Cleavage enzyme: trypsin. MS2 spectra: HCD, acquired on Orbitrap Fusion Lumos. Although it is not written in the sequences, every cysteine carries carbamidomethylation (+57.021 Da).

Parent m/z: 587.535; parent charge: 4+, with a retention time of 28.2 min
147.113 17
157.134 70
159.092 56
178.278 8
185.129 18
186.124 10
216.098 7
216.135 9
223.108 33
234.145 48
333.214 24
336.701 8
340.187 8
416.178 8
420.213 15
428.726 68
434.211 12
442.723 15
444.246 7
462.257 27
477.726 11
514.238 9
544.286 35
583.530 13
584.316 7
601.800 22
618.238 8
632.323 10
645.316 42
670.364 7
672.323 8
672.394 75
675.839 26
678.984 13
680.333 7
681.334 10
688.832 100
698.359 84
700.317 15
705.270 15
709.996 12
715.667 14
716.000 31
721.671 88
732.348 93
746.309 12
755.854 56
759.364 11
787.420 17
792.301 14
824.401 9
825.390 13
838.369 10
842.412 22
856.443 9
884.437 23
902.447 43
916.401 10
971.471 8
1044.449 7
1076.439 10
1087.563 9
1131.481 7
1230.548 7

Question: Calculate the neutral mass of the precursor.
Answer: 2346.111 Da, i.e. (m/z − 1.00728) × 4.

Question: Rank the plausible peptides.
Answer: ALQRDNWSSSDGKDDPIEVSK [0.99]

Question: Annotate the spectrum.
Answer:
147.11	y1
234.15	y2
333.21	y3
462.26	y4
672.39	y6
336.70	y6^2+
787.42	y7
902.45	y8
1087.56	y10
544.29	y10^2+
601.80	y11^2+
645.32	y12^2+
688.83	y13^2+
732.35	y14^2+
825.39	y15^2+
678.98	y18^3+
721.67	y19^3+
759.36	y20^3+
185.13	b2
584.32	b5
698.36	b6
884.44	b7
442.72	b7^2+
971.47	b8
838.37	b15^2+
216.14	y2-H2O
444.25	y4-H2O
681.33	b6-NH3
434.21	b7-NH3^2+
477.73	b8-NH3^2+
157.13	a2
670.36	a6
856.44	a7
186.12	internal GK
340.19	internal PIE
416.18	internal DGKD
514.24	internal QRDN
159.09	Imm-W

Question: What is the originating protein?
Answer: Nuclear pore complex protein Nup133 (NUP133, Q8WUM0, Homo sapiens), residues 1077 to 1097.

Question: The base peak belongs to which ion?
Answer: The peak at m/z 688.832 comes from y13^2+, that is, the last 13 residues (SSDGKDDPIEVSK), charge 2+.